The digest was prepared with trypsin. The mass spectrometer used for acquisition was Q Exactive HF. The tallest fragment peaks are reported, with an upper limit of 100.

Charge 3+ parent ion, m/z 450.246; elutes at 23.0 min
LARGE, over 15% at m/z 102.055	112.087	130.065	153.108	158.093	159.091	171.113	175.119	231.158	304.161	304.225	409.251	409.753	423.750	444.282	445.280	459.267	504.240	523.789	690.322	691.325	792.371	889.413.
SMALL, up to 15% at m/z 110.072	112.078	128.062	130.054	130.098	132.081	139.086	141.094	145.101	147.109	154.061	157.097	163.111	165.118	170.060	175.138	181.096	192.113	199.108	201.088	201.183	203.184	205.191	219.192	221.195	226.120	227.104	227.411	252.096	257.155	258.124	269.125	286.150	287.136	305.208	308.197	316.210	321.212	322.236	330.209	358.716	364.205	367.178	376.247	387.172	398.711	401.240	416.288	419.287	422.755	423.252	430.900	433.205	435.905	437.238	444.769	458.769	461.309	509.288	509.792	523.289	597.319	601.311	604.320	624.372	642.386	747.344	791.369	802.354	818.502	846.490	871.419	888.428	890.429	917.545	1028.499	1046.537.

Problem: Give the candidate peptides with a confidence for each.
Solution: (+304.21)-RPTWAEER (0.99)

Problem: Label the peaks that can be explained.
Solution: E immonium (102.06), R-NH3 immonium (112.09), y(1)-NH3 (158.09), W immonium (159.09), y(1) (175.12), b(1)²⁺ (231.16), y(2)-H2O (286.15), y(2)-NH3 (287.14), y(2) (304.16), b(3)²⁺ (330.21), b(4)²⁺ (423.25), y(3) (433.21), b(5)²⁺ (458.77), b(1) (461.31), y(4) (504.24), b(6)²⁺ (523.29), b(3)-NH3 (642.39), y(5) (690.32), y(6) (791.37), y(7) (888.43)

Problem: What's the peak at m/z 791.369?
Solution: Peak m/z 791.369 -> y(6): the last 6 residues (TWAEER), charge 1+.

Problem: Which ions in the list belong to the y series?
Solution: y1, y2, y3, y4, y5, y6 and y7.